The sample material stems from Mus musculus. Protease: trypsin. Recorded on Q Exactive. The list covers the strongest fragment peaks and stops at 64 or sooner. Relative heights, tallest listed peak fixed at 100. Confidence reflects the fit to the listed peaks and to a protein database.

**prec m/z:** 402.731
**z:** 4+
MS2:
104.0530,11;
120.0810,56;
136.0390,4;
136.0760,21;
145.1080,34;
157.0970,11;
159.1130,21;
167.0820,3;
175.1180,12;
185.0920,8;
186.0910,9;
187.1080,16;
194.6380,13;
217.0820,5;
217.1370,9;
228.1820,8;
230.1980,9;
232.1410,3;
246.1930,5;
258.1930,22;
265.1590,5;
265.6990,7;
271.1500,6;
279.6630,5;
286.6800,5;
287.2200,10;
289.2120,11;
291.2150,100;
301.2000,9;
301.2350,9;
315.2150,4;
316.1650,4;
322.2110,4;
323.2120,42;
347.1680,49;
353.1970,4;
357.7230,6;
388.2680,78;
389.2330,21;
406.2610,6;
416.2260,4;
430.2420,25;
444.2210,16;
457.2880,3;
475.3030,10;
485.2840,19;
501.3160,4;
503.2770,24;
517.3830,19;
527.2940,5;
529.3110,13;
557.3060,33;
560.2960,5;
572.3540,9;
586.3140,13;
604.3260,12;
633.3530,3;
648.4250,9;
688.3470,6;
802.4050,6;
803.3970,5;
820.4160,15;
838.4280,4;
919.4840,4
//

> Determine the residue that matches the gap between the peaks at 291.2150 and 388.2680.
The distance between the peaks is 97.0530, which fits the residue mass of proline (P), 97.0528.

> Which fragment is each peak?
  291.2150 y1 +K(itraq4)
  388.2680 y2 +P
  194.6380 y2++
  475.3030 y3 +S
  572.3540 y4 +P
  286.6800 y4++
  258.1930 b1 +(itraq4)-I
  389.2330 b2 +M
  503.2770 b3 +N
  604.3260 b4 +T
  838.4280 b6 +FS
  457.2880 y3-H2O
  586.3140 b4-H2O
  820.4160 b6-H2O
  919.4840 b7-H2O
  230.1980 a1
  157.0970 internal-PS-CO
  159.1130 internal-SV-CO
  167.0820 internal-PS-H2O
  185.0920 internal-PS
  187.1080 internal-SV
  104.0530 M immonium
  120.0810 F immonium
  145.1080 cleaved tag

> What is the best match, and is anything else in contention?
(itraq4)-IMNTFSVVPSPK(itraq4)
Confidence in the match: 0.99

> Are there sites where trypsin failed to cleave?
It has none.

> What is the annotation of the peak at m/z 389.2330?
Ion b2 is the peak at m/z 389.2330: the first 2 residues (IM), charge 1+.

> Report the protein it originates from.
Tubulin beta-3 chain (Tubb3, Q9ERD7), residues 163 to 174 (other genes whose proteins hold it: 3).